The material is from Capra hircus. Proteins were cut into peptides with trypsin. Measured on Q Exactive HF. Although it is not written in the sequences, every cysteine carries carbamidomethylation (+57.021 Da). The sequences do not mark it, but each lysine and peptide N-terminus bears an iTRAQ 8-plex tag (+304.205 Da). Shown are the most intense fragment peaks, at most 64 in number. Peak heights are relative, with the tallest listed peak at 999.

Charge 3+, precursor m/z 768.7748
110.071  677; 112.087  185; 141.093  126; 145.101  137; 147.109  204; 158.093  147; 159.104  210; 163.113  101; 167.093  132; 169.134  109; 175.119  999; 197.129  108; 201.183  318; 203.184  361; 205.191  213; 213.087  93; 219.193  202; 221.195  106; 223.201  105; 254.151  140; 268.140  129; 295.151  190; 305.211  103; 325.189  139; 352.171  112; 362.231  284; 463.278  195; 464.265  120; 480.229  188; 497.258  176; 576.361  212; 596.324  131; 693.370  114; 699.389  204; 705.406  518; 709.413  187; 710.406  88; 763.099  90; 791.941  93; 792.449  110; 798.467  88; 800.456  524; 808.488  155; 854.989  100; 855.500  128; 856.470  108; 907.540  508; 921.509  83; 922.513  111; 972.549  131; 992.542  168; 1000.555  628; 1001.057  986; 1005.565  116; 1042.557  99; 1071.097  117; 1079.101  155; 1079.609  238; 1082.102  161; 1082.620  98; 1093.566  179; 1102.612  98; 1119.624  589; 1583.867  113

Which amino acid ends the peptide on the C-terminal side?
R, that is, arginine.

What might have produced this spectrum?
1. GTLEPVQRPDVVLVGAGHR, 99%

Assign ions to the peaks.
y1: 175.119
Imm-H: 110.071
y11: 1119.624
y15++: 800.456
b4: 705.406
y9: 907.540
b1: 362.231
b3: 576.361
b10++: 699.389
b2: 463.278
y2-NH3: 295.151
y5-NH3: 480.229
y7: 709.413
Imm-R-NH3: 112.087
y5: 497.258
y8: 808.488
y1-NH3: 158.093
int. PVQ: 325.189
y6: 596.324
y10-NH3: 1005.565
int. PVQRPD: 693.370
y3-NH3: 352.171
y15-NH3++ iso1: 792.449
int. PV-CO: 169.134
int. PV: 197.129
y16-NH3++: 856.470
intact tag: 305.211
b13++: 854.989
y11-NH3: 1102.612
int. PD: 213.087
y15-NH3++: 791.941
precursor-NH3+++: 763.099
b12++: 798.467
y17++: 921.509

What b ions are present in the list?
b1, b2, b3, b4, b10, b12 and b13.